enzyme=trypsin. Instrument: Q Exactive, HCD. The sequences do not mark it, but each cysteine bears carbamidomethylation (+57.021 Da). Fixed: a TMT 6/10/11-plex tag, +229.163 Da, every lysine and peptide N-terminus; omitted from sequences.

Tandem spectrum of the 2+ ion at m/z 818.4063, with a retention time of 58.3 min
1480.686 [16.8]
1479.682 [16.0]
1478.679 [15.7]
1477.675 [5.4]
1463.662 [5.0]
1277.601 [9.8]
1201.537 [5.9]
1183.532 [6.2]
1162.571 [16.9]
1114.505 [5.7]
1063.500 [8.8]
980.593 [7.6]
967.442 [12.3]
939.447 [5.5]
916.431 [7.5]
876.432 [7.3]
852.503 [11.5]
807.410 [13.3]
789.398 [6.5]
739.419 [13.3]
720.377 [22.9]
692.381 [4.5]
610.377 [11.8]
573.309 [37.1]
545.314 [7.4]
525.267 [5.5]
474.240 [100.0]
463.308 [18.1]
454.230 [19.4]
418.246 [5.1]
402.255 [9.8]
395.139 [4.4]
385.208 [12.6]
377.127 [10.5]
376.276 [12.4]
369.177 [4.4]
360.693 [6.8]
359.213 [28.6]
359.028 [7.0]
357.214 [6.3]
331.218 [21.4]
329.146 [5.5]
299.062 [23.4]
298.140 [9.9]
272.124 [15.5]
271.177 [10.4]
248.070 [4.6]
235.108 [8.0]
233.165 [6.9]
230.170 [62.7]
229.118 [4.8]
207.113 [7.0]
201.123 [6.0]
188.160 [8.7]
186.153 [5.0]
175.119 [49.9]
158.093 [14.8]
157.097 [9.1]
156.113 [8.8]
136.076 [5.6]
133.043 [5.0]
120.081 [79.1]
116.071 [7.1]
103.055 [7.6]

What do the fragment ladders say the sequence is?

Given a precursor m/z of 818.4063 and a charge of 2+, the neutral mass equals 1634.798 Da.

y ions, from the C-terminus, starting at water plus a proton (19.018):
y1 175.119: +156.101 = R
y 916.431: +741.312 = a gap of unknown composition
y 1063.500: +147.069 = F
y 1162.571: +99.071 = V
y 1277.601: +115.030 = D
Subtracting the last y ion from MH+: 358.20 = E with the terminal +229.16

b ions read from the N-terminal end; the starting point is a proton (1.007):
b1 359.213: +358.206 = E with the terminal +229.16
b2 474.240: +115.027 = D
b3 573.309: +99.069 = V
b4 720.377: +147.068 = F
b5 807.410: +87.033 = S
b6 967.442: +160.032 = C(+57.02)
b7 1114.505: +147.063 = F
b8 1201.537: +87.032 = S
Delta mass, final b ion to full peptide (MH+ minus water): 416.26 = a gap of unknown composition

Across the two ladders, b 1201.537 to the complement of y 175.119: 260.16 = a mass that would fit F + L/I

That gives EDVFSCFS(260.16 Da)R; these steps do not settle the rest.

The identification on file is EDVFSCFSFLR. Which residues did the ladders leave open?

- FL: calculated 260.152, observed 260.16
Total: 1634.797 Da calculated, 1634.798 Da from the precursor.

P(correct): 99%
Peak identities:
175.119	y1 +R
916.431	y7
1063.500	y8 +F
1162.571	y9 +V
1277.601	y10 +D
359.213	b1 +E
474.240	b2 +D
573.309	b3 +V
720.377	b4 +F
807.410	b5 +S
967.442	b6 +C
1114.505	b7 +F
1201.537	b8 +S
158.093	y1-NH3
271.177	y2-NH3
418.246	y3-NH3
789.398	b5-H2O
1183.532	b8-H2O
331.218	a1
545.314	a3
692.381	a4
939.447	a6
207.113	int. FS-CO
235.108	int. FS
248.070	int. SC
377.127	int. FSC-H2O
395.139	int. FSC
120.081	F immonium
133.043	C(cam) immonium
230.170	intact tag